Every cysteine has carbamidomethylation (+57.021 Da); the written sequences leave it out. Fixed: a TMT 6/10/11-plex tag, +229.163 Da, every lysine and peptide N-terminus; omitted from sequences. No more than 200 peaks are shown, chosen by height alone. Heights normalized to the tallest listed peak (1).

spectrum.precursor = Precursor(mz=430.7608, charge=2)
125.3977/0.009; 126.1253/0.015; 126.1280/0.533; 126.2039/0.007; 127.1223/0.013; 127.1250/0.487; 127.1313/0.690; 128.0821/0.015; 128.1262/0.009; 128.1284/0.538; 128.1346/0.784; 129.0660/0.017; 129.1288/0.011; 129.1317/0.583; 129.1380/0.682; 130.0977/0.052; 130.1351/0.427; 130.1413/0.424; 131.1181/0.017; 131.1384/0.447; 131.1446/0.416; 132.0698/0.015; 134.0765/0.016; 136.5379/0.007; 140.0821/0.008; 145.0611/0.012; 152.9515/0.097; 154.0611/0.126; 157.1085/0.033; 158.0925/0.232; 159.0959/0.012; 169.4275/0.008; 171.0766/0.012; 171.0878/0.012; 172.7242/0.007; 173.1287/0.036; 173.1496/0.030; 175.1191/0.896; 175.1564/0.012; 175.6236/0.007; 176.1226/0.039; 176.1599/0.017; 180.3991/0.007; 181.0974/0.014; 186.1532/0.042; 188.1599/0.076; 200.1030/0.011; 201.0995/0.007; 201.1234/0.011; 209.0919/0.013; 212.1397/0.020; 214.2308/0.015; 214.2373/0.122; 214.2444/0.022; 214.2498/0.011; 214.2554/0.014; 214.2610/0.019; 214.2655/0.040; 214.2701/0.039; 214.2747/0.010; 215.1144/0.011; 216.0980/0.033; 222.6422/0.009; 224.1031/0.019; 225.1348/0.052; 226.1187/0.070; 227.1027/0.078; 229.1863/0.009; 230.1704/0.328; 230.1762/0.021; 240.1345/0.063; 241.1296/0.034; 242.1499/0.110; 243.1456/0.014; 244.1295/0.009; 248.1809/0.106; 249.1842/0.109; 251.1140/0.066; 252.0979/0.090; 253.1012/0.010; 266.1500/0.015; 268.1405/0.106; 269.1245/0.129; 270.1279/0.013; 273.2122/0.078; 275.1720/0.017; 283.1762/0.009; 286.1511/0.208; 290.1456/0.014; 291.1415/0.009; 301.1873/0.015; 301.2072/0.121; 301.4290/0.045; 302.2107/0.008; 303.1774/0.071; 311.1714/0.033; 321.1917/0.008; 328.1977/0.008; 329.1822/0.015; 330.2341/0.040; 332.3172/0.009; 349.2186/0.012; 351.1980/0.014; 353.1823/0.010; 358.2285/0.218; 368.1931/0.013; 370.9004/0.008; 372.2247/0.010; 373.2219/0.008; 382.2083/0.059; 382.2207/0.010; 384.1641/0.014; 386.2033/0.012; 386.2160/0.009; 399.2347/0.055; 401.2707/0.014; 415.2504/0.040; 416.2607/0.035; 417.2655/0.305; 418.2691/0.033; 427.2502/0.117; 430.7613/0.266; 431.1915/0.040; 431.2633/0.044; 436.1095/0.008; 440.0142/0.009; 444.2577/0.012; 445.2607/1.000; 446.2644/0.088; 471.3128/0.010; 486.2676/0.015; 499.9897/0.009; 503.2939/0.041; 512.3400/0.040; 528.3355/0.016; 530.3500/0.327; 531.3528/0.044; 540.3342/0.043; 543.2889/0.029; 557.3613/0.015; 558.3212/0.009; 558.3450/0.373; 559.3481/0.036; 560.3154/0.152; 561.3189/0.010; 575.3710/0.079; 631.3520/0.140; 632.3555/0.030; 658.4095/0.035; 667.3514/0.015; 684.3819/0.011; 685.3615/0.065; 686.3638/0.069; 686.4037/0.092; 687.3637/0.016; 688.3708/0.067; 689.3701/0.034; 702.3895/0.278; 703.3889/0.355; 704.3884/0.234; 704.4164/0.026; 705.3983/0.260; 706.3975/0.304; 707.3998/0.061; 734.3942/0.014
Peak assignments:
- 126.1253: reporter ion
- 126.1280: reporter ion
- 127.1223: reporter ion
- 127.1250: reporter ion
- 127.1313: reporter ion
- 128.1262: reporter ion
- 128.1284: reporter ion
- 128.1346: reporter ion
- 129.0660: int(AG)
- 129.1288: reporter ion
- 129.1317: reporter ion
- 129.1380: reporter ion
- 130.1351: reporter ion
- 130.1413: reporter ion
- 131.1384: reporter ion
- 131.1446: reporter ion
- 145.0611: int(GS)
- 157.1085: y1-H2O
- 158.0925: y1-NH3
- 159.0959: y1-NH3 isotope
- 173.1287: int(SL-CO)
- 175.1191: y1
- 176.1226: y1 isotope
- 201.1234: int(SL)
- 215.1144: y2-NH3
- 230.1704: whole tag
- 242.1499: int(LAG)
- 243.1456: y5-H2O^2+
- 273.2122: a1
- 286.1511: y3-NH3
- 301.2072: b1
- 302.2107: b1 isotope
- 303.1774: y3
- 329.1822: int(GSLA)
- 330.2341: a2
- 358.2285: b2
- 399.2347: y4-NH3
- 416.2607: y4
- 417.2655: a3
- 418.2691: a3 isotope
- 427.2502: b3-H2O
- 430.7613: precursor^2+
- 431.2633: precursor^2+ isotope
- 445.2607: b3
- 446.2644: b3 isotope
- 486.2676: y5-NH3
- 503.2939: y5
- 530.3500: a4
- 531.3528: a4 isotope
- 540.3342: b4-H2O
- 543.2889: y6-NH3
- 558.3450: b4
- 559.3481: b4 isotope
- 560.3154: y6
- 561.3189: y6 isotope
- 658.4095: a6
- 686.4037: b6
Suggested sequence: AGSLAGR (prob. 95%)
Molecular formula: C33[13C]4H66N11[15N]O11
Calculated mass: 859.5079 Da
Precursor mass error: -0.9 ppm
From protein: B-cell lymphoma/leukemia 11B (Bcl11b, Q99PV8)
Residues: 480-486
Species: Mus musculus
Stretches of unproven order: A5-G6

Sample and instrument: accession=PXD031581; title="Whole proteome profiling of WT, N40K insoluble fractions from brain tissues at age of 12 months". The material is from Mus musculus. Conditions of this sample: run type: fraction series; material: hippocampus; time: 12 months of age; extract: RIPA-insoluble fraction (8 M urea, 2% SDS); tmt mix: wild type and N40K transgenic; fraction: 36. Enzyme used for proteolysis: trypsin. Acquired on Q Exactive HF with HCD.